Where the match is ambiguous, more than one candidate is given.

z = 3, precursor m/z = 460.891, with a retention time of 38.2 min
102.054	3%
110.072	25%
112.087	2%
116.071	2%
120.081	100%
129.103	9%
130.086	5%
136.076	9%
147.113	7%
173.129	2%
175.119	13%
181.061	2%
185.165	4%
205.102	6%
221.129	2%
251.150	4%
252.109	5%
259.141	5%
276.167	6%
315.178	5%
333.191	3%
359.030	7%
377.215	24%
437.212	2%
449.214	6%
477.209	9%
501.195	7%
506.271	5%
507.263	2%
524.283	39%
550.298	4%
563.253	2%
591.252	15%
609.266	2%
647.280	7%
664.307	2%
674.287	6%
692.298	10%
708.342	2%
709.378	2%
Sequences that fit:
* EDLHNTFFTTR, probability 0.99
Elemental formula: C61H89N17O20 | Calculated mass: 1379.6470 Da | Intensity explained: 72% | Backbone bonds with an ion: 5 of 10 | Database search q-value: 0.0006 | Protein match: DNA-directed RNA polymerase subunit beta (rpoB, S6A7Z5) | Protein positions: 361-371 | Neutral mass: 1379.651 Da | Residues the ladder does not order: E1-N5, T6-F7
Ion assignments:
* 175.119 = y1
* 276.167 = y2
* 377.215 = y3
* 524.283 = y4
* 609.266 = b5
* 259.141 = y2-NH3
* 506.271 = y4-H2O
* 477.209 = b4-H2O
* 591.252 = b5-H2O
* 692.298 = b6-H2O
* 102.054 = a1
* 251.150 = int. LH
* 252.109 = int. HN
* 110.072 = immonium H
* 112.087 = immonium R-NH3
* 120.081 = immonium F

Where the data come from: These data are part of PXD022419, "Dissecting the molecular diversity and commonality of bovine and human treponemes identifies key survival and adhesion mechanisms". Sample conditions: organism: Treponema pedis; material: cell pellet. Enzyme used for proteolysis: trypsin. Instrument for these spectra: Q Exactive.